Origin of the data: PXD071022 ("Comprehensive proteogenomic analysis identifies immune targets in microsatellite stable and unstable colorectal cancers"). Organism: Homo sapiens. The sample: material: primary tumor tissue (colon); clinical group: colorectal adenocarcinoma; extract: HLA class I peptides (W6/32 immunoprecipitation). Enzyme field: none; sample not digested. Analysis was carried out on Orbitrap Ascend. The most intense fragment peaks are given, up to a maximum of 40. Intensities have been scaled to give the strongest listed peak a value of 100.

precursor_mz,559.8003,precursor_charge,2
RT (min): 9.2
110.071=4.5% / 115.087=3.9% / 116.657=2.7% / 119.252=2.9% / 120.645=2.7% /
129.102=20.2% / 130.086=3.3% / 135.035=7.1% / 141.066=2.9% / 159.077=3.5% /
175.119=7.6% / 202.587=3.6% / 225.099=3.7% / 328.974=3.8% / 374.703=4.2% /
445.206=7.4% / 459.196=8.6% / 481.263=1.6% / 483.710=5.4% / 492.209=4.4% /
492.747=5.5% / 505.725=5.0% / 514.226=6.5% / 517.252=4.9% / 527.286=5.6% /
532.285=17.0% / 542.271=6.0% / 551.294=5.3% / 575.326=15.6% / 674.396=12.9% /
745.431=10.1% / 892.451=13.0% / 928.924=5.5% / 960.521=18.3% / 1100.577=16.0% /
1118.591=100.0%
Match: ASSQAVSNARK
Est. probability: 0.90
Mods: none
Molecular formula: C44H79N17O17
Monoisotopic mass: 1117.5840 Da
Backbone bonds with an ion: 4 of 10
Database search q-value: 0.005
Protein match: Glyoxalase domain-containing protein 4 (GLOD4, Q9HC38)
Position in protein: 107-117
Taxon: Homo sapiens
Measured neutral mass: 1117.586 Da
Residues the ladder does not order: A1-S2, S3-Q4, S7-K11
Peak annotations:
110.071=4.5% = n/a / 115.087=3.9% = n/a / 116.657=2.7% = n/a / 119.252=2.9% = n/a / 120.645=2.7% = n/a /
129.102=20.2% = y1-H2O / 130.086=3.3% = y1-NH3 / 135.035=7.1% = n/a / 141.066=2.9% = b2-H2O / 159.077=3.5% = b2 /
175.119=7.6% = n/a / 202.587=3.6% = n/a / 225.099=3.7% = n/a / 328.974=3.8% = n/a / 374.703=4.2% = n/a /
445.206=7.4% = b5 / 459.196=8.6% = n/a / 481.263=1.6% = n/a / 483.710=5.4% = n/a / 492.209=4.4% = n/a /
492.747=5.5% = n/a / 505.725=5.0% = n/a / 514.226=6.5% = n/a / 517.252=4.9% = n/a / 527.286=5.6% = n/a /
532.285=17.0% = n/a / 542.271=6.0% = n/a / 551.294=5.3% = n/a / 575.326=15.6% = y5 / 674.396=12.9% = y6 /
745.431=10.1% = y7 / 892.451=13.0% = n/a / 928.924=5.5% = n/a / 960.521=18.3% = y9 / 1100.577=16.0% = n/a /
1118.591=100.0% = prec